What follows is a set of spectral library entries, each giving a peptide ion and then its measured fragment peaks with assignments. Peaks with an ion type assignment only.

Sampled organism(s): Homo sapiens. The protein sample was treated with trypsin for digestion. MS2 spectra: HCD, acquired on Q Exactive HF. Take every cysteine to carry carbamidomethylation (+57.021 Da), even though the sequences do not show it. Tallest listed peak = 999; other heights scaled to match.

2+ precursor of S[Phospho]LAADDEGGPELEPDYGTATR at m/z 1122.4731
254.150; 279 [b3-H3PO4] | 281.090; 75 [b2] | 340.187; 63 [int. PEL]
352.126; 169 [b3] | 440.214; 101 [b5-H3PO4] | 448.252; 39 [y4]
505.273; 171 [y5] | 555.241; 99 [b6-H3PO4] | 668.336; 504 [y6]
741.304; 84 [b8-H3PO4] | 798.327; 120 [b9-H3PO4] | 880.416; 999 [y8]
1009.459; 297 [y9] | 1348.638; 337 [y12] | 1405.660; 219 [y13]
1462.682; 345 [y14] | 1591.717; 77 [y15] | 1592.723; 87 [y15 M+1]
1706.746; 74 [y16] | 1892.811; 64 [y18]
Match confidence: almost certain